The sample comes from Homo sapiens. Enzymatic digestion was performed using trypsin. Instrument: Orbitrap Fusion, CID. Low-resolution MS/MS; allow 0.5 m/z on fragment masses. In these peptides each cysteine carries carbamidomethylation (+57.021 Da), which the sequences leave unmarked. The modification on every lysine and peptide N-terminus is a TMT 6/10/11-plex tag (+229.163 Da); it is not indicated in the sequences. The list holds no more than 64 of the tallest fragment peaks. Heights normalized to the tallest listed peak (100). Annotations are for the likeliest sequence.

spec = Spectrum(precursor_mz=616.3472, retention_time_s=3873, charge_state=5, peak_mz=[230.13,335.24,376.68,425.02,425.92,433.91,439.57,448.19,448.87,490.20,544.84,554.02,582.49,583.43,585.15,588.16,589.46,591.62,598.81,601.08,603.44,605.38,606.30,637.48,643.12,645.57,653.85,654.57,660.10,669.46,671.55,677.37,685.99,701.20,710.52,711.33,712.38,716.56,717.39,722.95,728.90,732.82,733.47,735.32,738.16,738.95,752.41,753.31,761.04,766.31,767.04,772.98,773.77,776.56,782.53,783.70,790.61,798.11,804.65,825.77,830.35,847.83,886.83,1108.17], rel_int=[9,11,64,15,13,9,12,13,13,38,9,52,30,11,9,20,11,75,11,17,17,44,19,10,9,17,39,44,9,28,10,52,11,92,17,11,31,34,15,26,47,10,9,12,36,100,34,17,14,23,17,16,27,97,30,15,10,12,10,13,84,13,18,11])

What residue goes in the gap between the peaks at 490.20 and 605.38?
The interval measures 115.18 and matches aspartate (D), residue mass 115.03.

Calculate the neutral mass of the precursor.
Take the m/z, subtract 1.00728, multiply what remains by 5, and you get 3076.700 Da.

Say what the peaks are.
y2 490.20
y3 605.38
y3 iso1 606.30
y9^2 653.85
b4 669.46
y10^2 710.52
y4 752.41
y4 iso1 753.31
y11^2 767.04
b11^2 773.77
b5 782.53
b5 iso1 783.70
b13^2 886.83

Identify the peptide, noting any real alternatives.
PNLDLLEQQHQLIQEALIFDNK
Probability correct: 0.99
Runners-up: none close